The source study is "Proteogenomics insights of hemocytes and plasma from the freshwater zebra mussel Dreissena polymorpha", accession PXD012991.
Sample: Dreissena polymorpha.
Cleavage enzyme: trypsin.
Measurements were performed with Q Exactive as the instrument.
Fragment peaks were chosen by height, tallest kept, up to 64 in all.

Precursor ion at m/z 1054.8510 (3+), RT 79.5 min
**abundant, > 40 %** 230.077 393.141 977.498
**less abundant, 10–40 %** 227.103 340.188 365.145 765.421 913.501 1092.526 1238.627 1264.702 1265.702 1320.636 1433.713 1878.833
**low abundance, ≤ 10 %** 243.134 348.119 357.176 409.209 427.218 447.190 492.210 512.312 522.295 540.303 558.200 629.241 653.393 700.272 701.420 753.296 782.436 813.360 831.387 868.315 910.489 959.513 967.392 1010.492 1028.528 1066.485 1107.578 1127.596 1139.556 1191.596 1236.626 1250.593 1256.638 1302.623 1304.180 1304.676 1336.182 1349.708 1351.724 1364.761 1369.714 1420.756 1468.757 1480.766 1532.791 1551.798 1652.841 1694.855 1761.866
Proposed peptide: DNYVPEISLLEQNDVIEVDPDTKEM(+15.99)LK
Probability correct: 0.90
Other possibilities: n/a
PTMs: oxidation on M25
Chemical formula: C137H220N32O51S
Theoretical neutral mass: 3161.5326 Da
Matched intensity: 63%
Bonds covered: 12 of 26
Neutral mass: 3161.531 Da
Peak labels:
m/z 230.077: b2
m/z 393.141: b3
m/z 977.498: y8
m/z 913.501: y8-CH4SO
m/z 227.103: int. PE
m/z 1092.526: y9
m/z 1320.636: y11
m/z 340.188: int. PEI
m/z 365.145: a3
m/z 765.421: y6
m/z 1433.713: y12
m/z 1336.182: y23²⁺
m/z 1304.676: y23-CH4SO²⁺ 13C
m/z 1191.596: y10
m/z 1028.528: y9-CH4SO
m/z 540.303: int. PEISL
m/z 492.210: b4
m/z 427.218: int. PEIS
m/z 1256.638: y11-CH4SO
m/z 1369.714: y12-CH4SO
m/z 243.134: int. EI
m/z 701.420: y6-CH4SO
m/z 1304.180: y23-CH4SO²⁺
m/z 831.387: b7
m/z 1127.596: y10-CH4SO
m/z 1532.791: y13
m/z 1761.866: y15
m/z 1302.623: y11-H2O